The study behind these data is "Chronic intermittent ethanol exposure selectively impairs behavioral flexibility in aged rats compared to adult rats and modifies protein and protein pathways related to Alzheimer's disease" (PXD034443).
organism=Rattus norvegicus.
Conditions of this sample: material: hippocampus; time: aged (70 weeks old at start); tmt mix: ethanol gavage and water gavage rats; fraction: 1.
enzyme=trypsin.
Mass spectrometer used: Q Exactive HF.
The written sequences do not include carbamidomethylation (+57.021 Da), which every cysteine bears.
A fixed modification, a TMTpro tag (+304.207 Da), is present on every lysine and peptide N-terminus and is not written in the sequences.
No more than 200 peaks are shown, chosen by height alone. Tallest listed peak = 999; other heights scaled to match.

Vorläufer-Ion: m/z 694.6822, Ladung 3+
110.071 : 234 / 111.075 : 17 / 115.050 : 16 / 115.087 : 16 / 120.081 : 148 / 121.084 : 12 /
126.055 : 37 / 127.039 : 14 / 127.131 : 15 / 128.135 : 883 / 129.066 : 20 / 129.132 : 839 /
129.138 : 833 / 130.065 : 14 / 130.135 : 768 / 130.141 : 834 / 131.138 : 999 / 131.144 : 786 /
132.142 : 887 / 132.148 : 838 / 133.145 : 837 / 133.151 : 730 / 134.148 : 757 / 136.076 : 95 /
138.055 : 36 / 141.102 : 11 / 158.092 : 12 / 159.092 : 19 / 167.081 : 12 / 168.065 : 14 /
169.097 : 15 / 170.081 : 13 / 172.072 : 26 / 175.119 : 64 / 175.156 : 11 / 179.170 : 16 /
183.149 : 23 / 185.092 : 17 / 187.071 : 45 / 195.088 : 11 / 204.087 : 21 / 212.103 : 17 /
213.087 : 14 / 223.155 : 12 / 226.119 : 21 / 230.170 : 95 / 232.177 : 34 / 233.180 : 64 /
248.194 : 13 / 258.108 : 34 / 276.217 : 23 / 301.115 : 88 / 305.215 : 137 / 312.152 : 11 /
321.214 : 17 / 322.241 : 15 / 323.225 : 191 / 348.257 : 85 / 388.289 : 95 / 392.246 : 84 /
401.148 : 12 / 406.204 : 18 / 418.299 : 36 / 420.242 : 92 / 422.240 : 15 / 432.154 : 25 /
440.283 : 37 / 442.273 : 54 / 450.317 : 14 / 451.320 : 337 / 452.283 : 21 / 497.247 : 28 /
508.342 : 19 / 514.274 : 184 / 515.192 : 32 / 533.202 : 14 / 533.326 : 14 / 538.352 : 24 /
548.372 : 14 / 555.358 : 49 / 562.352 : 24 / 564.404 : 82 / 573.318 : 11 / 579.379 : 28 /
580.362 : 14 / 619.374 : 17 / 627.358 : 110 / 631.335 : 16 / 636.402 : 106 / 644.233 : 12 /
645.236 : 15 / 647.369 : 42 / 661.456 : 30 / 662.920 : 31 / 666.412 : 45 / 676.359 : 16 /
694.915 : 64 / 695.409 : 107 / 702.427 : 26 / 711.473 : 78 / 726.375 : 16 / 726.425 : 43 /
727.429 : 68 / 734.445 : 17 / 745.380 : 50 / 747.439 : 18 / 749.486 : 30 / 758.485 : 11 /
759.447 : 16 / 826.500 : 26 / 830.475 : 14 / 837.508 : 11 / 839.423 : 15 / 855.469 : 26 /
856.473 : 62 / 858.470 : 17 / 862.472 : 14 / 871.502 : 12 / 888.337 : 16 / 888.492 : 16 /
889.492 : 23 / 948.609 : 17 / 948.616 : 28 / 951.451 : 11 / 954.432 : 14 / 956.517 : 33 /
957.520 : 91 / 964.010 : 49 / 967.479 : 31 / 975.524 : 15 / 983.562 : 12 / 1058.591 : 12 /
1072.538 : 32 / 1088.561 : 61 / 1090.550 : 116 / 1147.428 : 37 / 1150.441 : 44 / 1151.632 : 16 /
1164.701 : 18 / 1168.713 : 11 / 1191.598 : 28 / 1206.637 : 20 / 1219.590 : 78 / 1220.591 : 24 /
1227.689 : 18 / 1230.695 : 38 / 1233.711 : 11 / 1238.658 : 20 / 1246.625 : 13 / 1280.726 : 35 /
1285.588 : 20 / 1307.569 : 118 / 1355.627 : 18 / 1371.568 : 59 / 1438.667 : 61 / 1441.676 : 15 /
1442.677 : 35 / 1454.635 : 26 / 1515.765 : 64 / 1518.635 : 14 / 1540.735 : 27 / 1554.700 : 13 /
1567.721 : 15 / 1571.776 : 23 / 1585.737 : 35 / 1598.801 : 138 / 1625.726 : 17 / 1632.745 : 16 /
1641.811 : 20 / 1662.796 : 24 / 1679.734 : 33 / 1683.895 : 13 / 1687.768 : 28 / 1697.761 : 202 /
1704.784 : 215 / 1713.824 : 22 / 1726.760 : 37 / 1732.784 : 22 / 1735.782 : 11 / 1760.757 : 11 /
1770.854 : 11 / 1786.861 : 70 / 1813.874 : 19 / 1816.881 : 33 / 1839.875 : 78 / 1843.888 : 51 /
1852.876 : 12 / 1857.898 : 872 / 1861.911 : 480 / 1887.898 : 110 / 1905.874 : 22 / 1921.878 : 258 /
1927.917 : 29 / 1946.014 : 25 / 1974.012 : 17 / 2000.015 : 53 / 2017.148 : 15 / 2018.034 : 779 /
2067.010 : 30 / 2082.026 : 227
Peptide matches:
1) DM(+15.99)GGYSTTTDFIK, carrying a sodium ion in place of a proton (+21.982 Da) at an undetermined site - 40%
Labelled peaks: 451.320 (y_1), 564.404 (y_2), 711.473 (y_3), 1151.632 (y_7), 1238.658 (y_8), 1515.765 (y_11), 1662.796 (y_12), 420.242 (b_1), 1371.568 (b_10), 1518.635 (b_11), 830.475 (y_4-H2O), 1598.801 (y_12-CH4SO), 1307.569 (b_10-CH4SO), 1454.635 (b_11-CH4SO), 1567.721 (b_12-CH4SO), 392.246 (a_1), 2082.026 (precursor), 120.081 (immonium F), 136.076 (immonium Y), 305.215 (whole tag), 127.131 (reporter), 128.135 (reporter), 129.132 (reporter), 129.138 (reporter), 130.135 (reporter), 130.141 (reporter), 131.138 (reporter), 131.144 (reporter), 132.142 (reporter), 132.148 (reporter), 133.145 (reporter), 133.151 (reporter), 134.148 (reporter), 121.084 (immonium F iso1)